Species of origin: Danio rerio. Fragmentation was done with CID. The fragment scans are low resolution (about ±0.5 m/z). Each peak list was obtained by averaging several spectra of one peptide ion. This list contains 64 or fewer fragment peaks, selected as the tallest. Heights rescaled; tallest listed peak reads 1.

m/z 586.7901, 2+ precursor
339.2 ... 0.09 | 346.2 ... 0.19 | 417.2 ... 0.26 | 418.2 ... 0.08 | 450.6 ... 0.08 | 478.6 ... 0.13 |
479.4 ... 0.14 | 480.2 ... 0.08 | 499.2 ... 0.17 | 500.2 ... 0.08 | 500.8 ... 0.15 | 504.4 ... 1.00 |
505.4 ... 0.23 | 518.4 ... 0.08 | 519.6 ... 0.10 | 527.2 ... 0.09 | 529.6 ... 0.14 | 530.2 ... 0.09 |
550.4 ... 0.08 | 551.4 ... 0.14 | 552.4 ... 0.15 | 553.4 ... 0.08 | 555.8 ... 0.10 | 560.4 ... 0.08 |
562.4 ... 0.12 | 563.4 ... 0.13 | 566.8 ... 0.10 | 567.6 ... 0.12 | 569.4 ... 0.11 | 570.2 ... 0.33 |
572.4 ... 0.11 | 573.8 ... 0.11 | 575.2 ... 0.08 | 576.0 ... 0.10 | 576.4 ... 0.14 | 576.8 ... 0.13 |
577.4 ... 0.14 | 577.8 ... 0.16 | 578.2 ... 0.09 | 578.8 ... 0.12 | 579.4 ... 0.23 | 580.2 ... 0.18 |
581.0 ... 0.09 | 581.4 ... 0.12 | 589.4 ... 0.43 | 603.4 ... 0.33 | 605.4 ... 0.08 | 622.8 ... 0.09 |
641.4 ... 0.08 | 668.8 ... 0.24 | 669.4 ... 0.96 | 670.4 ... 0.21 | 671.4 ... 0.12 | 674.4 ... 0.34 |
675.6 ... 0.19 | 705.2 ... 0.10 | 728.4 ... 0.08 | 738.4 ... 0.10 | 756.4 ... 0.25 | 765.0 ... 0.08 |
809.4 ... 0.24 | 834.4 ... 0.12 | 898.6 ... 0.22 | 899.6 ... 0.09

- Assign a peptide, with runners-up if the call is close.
  1) Q[-17.0265]GVAC[+57.0215]AVSAAQK [99%]

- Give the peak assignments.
  y3 (346.2); y4 (417.2); y5 (504.4); y6 (603.4); y7 (674.4); y8 (834.4); b4 (339.2); b5 (499.2); b6 (570.2); b7 (669.4); b8 (756.4); b8-H2O (738.4); b9-H2O (809.4); precursor-H2O²⁺ (577.8); y4 isotope (418.2); y5 isotope (505.4); b7 isotope (670.4); y7 isotope (675.6)

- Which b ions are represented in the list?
  b4, b5, b6, b7 and b8.

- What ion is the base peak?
  m/z 504.4, ion y5, the last 5 residues (SAAQK), charge 1+.

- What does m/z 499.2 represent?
  You are looking at b5 at m/z 499.2, which corresponds to the first 5 residues (QGVAC), charge 1+.